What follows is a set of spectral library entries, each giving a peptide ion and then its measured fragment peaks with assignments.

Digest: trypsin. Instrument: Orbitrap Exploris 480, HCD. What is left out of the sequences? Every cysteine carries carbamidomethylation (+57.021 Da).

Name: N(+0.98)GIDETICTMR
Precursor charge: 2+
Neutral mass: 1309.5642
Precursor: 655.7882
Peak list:
(101.0708 8) (102.0549 20)[imm(E)] (110.0712 11)
(113.9395 4) (115.0866 4) (120.0807 18)
(129.1021 26) (133.0429 4)[imm(C(cam))] (136.0756 13)
(143.1177 7) (147.1129 4) (165.1020 6)
(173.0557 7)[b2] (173.1282 6) (175.1187 16)[y1]
(185.1645 9) (187.1439 16)[internal TI-CO] (201.1228 5)
(213.1597 5) (215.1387 5)[internal TI] (217.0808 5)[internal DE-CO]
(226.1179 9) (228.1339 10) (229.1154 5)
(240.1339 6) (245.0759 9)[internal DE] (258.1442 10)[a3]
(272.1712 10) (286.1393 13)[b3] (387.1800 4)
(397.2103 5) (401.1660 8)[b4] (407.2068 8)[y3]
(549.9812 5) (567.2363 31)[y4] (568.2255 6)
(580.2550 4) (590.2678 11) (591.2729 55)
(613.2397 4)[b6-H2O] (613.6498 10) (613.9827 8)
(614.3260 4) (646.8991 5) (647.3959 9)
(670.0818 4) (680.3201 28)[y5] (702.0960 4)
(702.3200 7) (734.6004 4) (758.4174 9)
(763.3636 9)[y6-H2O] (781.3683 43)[y6] (823.9683 4)
(824.4736 8) (871.5046 7) (873.9855 4)
(875.4609 4) (892.3995 6)[y7-H2O] (910.4103 32)[y7]
(969.4584 5) (1007.4261 10)[y8-H2O] (1025.4373 100)[y8]
(1082.5350 6)
Reliability: near certain, 98%

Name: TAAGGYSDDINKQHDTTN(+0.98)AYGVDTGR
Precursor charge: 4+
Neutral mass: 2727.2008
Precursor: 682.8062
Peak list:
(101.0709 14)[imm(Q)] (102.0549 12) (115.0865 5)[internal AA-CO]
(120.0808 5) (129.0660 6)[internal AG] (129.1022 26)
(136.0756 48)[imm(Y)] (143.0813 5)[internal AA] (145.0970 100)[a2]
(173.0919 69)[b2] (175.1190 7)[y1] (201.1228 11)[internal DI-CO]
(229.1180 10)[internal DI] (234.1230 6) (244.1284 9)[b3]
(262.1180 6) (287.6339 8) (321.1552 9)
(333.1878 18)[y3] (448.2138 19)[y4] (547.2847 7)[y5]
(551.8087 6) (604.3047 36)[y6] (662.6622 9)
(673.8502 8) (701.8030 5) (705.6747 9)
(737.3622 5) (748.6920 8) (749.0135 7)
(767.3663 20)[y7] (791.6976 12) (810.3577 9)
(823.3659 6) (828.7193 6) (829.0424 17)[y23^3+]
(829.3659 24)[b16-NH3^2+] (832.3868 6)[y15^2+] (834.7224 21)
(838.4061 18)[y8] (847.0454 6) (852.3925 5)
(852.7189 21)[y24^3+] (853.0457 46)[y24^3+ 13C] (859.8715 5)
(860.3592 10) (876.7148 5) (877.7230 8)
(878.0708 7) (889.4109 7)[y16^2+] (889.9045 15)
(895.3911 5) (918.4890 7) (946.4412 8)
(953.4329 9)[y9] (988.5215 6) (989.5319 9)
(1003.9628 6) (1054.4738 8)[y10] (1061.4734 9)
(1104.5032 7)[y20^2+] (1104.9885 15) (1155.5240 7)[y11]
(1270.5490 5)[y12]
Reliability: near certain, 99%